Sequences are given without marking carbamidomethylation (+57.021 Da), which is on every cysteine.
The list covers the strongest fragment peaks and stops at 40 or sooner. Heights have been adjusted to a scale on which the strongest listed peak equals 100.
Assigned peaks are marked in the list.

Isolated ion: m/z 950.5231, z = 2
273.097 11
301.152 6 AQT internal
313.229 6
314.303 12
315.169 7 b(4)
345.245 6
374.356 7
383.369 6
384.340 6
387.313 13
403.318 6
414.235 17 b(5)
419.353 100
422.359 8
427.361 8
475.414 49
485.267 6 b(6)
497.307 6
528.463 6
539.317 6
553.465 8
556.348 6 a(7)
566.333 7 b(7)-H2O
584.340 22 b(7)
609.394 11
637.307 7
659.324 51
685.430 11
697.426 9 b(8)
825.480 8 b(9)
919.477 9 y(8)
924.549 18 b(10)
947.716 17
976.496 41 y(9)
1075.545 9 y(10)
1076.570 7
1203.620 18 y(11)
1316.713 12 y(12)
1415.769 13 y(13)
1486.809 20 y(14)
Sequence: LSGGVAVIQVGAQTETELK (0.90)
PTMs: none
Elemental formula: C82H142N22O29
Theoretical neutral mass: 1899.0313 Da
Precursor mass error: +0.2 ppm
Bond coverage: 8 of 18

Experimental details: The sample under study is from Arabidopsis thaliana. Experimental condition: extract: IgG bead affinity purification, in-gel tryptic digest. Cleavage enzyme: trypsin. Spectra were acquired on maXis.